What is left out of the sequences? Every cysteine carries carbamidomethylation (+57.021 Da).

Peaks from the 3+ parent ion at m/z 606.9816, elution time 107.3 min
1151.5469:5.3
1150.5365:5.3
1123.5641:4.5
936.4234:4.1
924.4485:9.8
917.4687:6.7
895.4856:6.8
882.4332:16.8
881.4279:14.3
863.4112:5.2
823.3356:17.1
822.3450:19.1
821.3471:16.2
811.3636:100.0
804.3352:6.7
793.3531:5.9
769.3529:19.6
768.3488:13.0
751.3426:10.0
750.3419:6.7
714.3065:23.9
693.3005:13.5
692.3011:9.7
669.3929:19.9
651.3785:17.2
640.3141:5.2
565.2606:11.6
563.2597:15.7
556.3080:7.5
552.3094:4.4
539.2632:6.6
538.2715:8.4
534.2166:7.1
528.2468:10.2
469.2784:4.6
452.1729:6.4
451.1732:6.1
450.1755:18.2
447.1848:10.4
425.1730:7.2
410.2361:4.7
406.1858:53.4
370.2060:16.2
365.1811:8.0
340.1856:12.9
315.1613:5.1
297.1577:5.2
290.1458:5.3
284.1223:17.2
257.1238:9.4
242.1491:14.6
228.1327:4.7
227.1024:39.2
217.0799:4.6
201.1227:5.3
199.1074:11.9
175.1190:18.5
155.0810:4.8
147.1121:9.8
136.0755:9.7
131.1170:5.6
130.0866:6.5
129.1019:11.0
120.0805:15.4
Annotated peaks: y1 +K at 147.1121, y3 +SM at 365.1811, y4 +Y at 528.2468, y6 +GE at 714.3065, y7 +P at 811.3636, y7++ at 406.1858, y8 +L at 924.4485, y10 +PE at 1150.5365, b2 +LQ at 242.1491, b3 +Q at 370.2060, b4 +V at 469.2784, b5 +S at 556.3080, b6 +L at 669.3929, b8 +PE at 895.4856, y1-H2O at 129.1019, y1-NH3 at 130.0866, y7-H2O at 793.3531, b6-H2O at 651.3785, internal PG at 155.0810, internal PE-CO at 199.1074, internal SL at 201.1227, internal PE at 227.1024, internal QV at 228.1327, internal QQ at 257.1238, internal PGE at 284.1223, internal LPE at 340.1856, internal PGEY at 447.1848, internal PGEYS at 534.2166, immonium Y at 136.0755, y10 isotope at 1151.5469
Top hit: LQQVSLPELPGEYSMK - 99%
Modified residues: none; Elemental formula: C81H131N19O26S; Calculated monoisotopic mass: 1817.9233 Da; Matched intensity: 58%; Backbone bonds with an ion: 11 of 15; Protein match: Alpha-2-macroglobulin (A2M, P01023); Observed mass: 1817.923 Da; Specificity: one end was not made by the enzyme; Residues the ladder does not order: L1-Q2, P7-E8, G11-E12, S14-M15

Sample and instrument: Sample from Homo sapiens. Recorded for this sample: material: L-PRF conditioned medium; extract: conditioned medium, 3 kDa ultrafiltration. The peptides result from digestion with trypsin. Fragmentation was carried out by HCD, with LTQ Orbitrap Elite as the instrument.